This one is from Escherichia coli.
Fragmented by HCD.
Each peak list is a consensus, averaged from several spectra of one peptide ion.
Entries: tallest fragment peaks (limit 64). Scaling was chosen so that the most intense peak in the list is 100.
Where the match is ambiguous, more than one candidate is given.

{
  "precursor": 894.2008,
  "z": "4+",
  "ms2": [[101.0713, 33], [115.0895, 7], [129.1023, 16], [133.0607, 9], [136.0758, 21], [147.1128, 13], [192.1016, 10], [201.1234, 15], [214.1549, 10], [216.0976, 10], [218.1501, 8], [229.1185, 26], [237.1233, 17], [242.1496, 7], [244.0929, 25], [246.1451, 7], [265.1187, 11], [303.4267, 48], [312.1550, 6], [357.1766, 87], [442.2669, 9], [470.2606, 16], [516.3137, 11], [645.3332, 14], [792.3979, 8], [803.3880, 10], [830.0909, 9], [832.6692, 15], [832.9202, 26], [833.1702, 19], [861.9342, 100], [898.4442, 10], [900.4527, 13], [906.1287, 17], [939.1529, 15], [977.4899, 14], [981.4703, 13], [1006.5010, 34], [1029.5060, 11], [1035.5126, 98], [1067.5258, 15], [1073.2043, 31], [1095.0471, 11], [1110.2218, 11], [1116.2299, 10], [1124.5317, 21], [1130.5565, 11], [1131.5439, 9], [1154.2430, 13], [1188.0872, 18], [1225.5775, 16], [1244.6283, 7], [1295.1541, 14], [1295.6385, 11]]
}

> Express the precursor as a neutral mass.
M = (m/z − 1.00728) × 4 = 3572.774 Da.

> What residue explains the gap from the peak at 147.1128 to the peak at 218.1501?
A difference of 71.0373 is observed; it matches alanine (A), residue mass 71.0371.

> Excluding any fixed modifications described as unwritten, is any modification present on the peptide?
None to report.

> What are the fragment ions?
1035.5126  y29^3
357.1766  b3
1006.5010  y28^3
101.0713  Q immonium
1073.2043  y30^3
229.1185  b2
244.0929  internal-DQ
906.1287  y25^3
129.1023  y1-18
470.2606  b4
939.1529  y26^3
201.1234  a2
645.3332  y12^2
977.4899  y27^3
1154.2430  y32^3
147.1128  y1
981.4703  y18^2
516.3137  y5
1095.0471  y20^2
216.0976  internal-DQ-28
803.3880  y15^2
214.1549  internal-QL-28
442.2669  a4
218.1501  y2
242.1496  internal-QL

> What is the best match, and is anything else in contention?
* IDQLSSDVQTLNAKVDQLSNDVNAMRSDVQAAK, 0.99

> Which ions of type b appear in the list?
b2, b3 and b4.

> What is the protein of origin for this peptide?
Major outer membrane lipoprotein Lpp (lpp, P69776), residues 27 to 59.